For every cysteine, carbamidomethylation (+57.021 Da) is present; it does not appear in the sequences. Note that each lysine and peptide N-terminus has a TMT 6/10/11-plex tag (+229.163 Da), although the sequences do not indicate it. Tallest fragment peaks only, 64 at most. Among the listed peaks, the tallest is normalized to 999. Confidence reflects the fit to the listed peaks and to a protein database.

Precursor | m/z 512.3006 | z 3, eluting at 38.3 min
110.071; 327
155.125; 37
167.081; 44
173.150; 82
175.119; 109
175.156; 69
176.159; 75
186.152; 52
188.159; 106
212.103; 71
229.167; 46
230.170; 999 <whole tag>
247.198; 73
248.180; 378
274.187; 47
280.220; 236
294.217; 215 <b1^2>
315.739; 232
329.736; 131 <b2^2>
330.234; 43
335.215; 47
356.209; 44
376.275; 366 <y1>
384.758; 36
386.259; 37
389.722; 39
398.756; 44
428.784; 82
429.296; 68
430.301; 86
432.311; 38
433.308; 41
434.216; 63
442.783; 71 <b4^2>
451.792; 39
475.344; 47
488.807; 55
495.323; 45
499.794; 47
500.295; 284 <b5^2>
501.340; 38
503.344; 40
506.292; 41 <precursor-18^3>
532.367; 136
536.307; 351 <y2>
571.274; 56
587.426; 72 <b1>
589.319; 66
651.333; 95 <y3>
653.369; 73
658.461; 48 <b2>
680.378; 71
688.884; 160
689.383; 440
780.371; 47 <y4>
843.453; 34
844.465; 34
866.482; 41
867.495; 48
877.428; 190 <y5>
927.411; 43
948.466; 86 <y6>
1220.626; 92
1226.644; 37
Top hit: KAPEDCK (near certain)
Mods: only the fixed ones
Molecular formula: C58[13C]12H118N13[15N]3O19S
Precursor error: +0.4 ppm
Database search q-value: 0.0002
From protein: Alpha-2-antiplasmin (SERPINF2, P28800)
Protein positions: 66-72
Protein's organism: Bos taurus
Precursor neutral mass: 1533.880 Da
Order taken from the database: none

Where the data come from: The sample derives from Bos taurus. The digestion used trypsin. Spectra from Q Exactive Plus.